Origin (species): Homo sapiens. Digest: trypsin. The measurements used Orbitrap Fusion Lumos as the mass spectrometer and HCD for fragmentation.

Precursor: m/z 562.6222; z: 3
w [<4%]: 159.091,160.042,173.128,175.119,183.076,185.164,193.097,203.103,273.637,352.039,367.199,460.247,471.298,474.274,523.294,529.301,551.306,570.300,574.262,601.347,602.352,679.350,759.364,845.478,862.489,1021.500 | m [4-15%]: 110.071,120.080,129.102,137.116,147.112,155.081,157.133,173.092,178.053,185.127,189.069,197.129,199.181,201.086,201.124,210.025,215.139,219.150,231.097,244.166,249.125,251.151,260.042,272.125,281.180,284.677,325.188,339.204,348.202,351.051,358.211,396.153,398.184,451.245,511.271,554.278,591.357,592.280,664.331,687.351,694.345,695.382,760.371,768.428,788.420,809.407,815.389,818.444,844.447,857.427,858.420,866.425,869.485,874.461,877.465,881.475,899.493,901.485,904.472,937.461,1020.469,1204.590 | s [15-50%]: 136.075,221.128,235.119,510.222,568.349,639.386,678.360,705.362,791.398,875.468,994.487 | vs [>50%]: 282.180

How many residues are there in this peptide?
Length: 15 residues.

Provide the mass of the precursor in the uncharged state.
Neutral mass: 1684.845 Da; formula: (m/z − 1.00728) × 3.

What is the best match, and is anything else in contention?
EAALYPHLPPEADPR(+10.01) (prob. 99%)

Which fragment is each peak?
282.180: y_2 | 791.398: y_7 | 510.222: int. PPEAD | 136.075: Y immonium | 185.127: y_1 | 173.092: a_2 | 694.345: y_6 | 511.271: int. LYPH | 904.472: y_8 | 348.202: int. PHL | 398.184: int. YPH | 877.465: b_8-18 | 272.125: b_3 | 110.071: H immonium | 201.086: b_2 | 183.076: b_2-18 | 367.199: b_4-18

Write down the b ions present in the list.
b2 and b3.

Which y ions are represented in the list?
y1, y2, y6, y7 and y8.

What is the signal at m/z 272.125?
Assignment for m/z 272.125: b_3, i.e. the first 3 residues (EAA), charge 1+.

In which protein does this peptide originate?
Sequestosome-1 (SQSTM1, Q13501), residues 379 to 393.